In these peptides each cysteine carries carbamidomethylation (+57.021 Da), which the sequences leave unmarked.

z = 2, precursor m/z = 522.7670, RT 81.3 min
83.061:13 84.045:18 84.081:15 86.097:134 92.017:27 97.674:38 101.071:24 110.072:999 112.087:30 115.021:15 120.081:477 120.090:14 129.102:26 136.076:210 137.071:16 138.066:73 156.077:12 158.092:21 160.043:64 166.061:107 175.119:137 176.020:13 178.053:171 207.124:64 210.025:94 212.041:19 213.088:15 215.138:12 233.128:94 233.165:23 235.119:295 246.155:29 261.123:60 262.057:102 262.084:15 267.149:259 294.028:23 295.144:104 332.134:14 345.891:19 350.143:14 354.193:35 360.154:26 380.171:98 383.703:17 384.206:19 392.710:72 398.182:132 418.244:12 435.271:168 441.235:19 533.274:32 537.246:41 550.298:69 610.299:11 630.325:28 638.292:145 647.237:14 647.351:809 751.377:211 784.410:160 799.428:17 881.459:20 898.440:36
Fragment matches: {"175.119": "y1", "435.271": "y3", "550.298": "y4", "647.351": "y5", "784.410": "y6", "392.710": "y6++", "881.459": "y7", "441.235": "y7++", "261.123": "b2", "398.182": "b3", "158.092": "y1-NH3", "418.244": "y3-NH3", "533.274": "y4-NH3", "630.325": "y5-NH3", "383.703": "y6-H2O++", "380.171": "b3-H2O", "233.128": "a2", "207.124": "int. PH-CO", "213.088": "int. PD", "235.119": "int. PH", "350.143": "int. HPD", "360.154": "int. PDF", "86.097": "L/I immonium", "110.072": "H immonium", "112.087": "R-NH3 immonium", "120.081": "F immonium", "136.076": "Y immonium"}
Sequence: YPHPDFLR 0.99
Modifications: none; Chemical formula: C50H69N13O12; Error: +0.6 ppm; Explained intensity: 69%; Bonds covered: 6 of 7

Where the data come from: Species listed for the study: Leishmania tarentolae and Trypanosoma cruzi cruzi. Proteolysis: trypsin. Instrument = Q Exactive; fragmentation = HCD.